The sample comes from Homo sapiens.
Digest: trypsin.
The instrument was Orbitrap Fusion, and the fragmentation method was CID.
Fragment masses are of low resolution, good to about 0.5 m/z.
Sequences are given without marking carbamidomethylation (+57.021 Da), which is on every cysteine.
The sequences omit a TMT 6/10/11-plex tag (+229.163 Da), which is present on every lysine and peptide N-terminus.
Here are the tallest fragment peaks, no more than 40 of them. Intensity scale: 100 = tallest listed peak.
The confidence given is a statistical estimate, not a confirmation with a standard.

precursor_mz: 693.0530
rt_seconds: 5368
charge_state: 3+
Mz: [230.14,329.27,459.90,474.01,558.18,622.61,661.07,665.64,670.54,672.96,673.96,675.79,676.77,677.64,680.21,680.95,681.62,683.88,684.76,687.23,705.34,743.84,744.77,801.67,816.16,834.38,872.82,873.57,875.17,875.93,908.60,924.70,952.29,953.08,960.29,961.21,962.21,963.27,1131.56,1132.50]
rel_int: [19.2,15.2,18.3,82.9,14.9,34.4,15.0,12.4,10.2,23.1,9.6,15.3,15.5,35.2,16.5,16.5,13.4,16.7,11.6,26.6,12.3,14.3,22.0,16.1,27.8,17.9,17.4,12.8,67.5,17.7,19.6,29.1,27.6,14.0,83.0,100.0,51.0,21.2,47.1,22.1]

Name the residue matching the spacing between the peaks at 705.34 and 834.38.
The step is 129.04; glutamate (E) has residue mass 129.04 and matches it.

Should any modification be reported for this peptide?
No modifications to list.

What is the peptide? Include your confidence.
{"VFLKPAEENSGNASR": "99%"}

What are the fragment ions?
705.34: y7
834.38: y8
1131.56: y11
744.77: y12^2+
801.67: y13^2+
875.17: y14^2+
329.27: b1
474.01: b4^2+
558.18: b6^2+
622.61: b7^2+
743.84: b9^2+
816.16: b11^2+
872.82: b12^2+
908.60: b13^2+
952.29: b14^2+
1132.50: y11 isotope

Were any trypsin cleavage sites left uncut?
Zero missed sites.

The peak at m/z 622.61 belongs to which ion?
The ion b7^2+ accounts for m/z 622.61: the first 7 residues (VFLKPAE), charge 2+.